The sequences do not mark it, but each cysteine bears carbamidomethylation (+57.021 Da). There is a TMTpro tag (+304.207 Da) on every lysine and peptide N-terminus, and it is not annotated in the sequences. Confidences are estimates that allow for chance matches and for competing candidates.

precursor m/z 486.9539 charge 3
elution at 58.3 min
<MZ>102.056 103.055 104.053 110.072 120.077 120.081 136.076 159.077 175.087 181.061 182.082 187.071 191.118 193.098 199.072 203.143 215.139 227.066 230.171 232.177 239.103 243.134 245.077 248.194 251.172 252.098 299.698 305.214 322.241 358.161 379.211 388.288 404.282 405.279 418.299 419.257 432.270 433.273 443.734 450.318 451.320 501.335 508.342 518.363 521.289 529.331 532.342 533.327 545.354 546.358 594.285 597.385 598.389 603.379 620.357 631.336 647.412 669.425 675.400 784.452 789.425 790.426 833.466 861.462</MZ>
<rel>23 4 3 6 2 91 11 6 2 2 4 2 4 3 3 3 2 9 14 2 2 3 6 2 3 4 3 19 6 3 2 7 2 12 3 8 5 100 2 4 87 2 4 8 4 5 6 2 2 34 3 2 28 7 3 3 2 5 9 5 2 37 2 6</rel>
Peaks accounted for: 451.320 is y1, 598.389 is y2, 299.698 is y2^2+, 669.425 is y3, 784.452 is y4, 433.273 is b1, 546.358 is b2, 675.400 is b3, 790.426 is b4, 861.462 is b5, 529.331 is b2-17, 405.279 is a1, 518.363 is a2, 833.466 is a5, 159.077 is int DA-28, 187.071 is int DA, 215.139 is int IE-28, 227.066 is int ED-18, 243.134 is int IE, 245.077 is int ED, 358.161 is int IED, 102.056 is imm(E), 120.081 is imm(F), 305.214 is whole tag
Proposed peptide: QIEDAFK
Conf.: very strong, 99%
Modified residues: only the fixed ones
Formula: C54[13C]14H109N11[15N]4O19
Calculated monoisotopic mass: 1457.8375 Da
Explained intensity: 76%
Bonds covered: 6 of 6
From protein: V-type proton ATPase subunit F (VHA-F, Q9ZQX4)
Position in protein: 54-60
Order not shown by the fragments: none

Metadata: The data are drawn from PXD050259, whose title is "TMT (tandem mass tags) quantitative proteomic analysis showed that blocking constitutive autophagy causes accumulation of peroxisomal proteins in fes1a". Organism: Arabidopsis thaliana. Conditions of this sample: material: seedlings; medium: MS solid medium. enzyme=trypsin. Fragmentation: HCD; instrument: Q Exactive HF.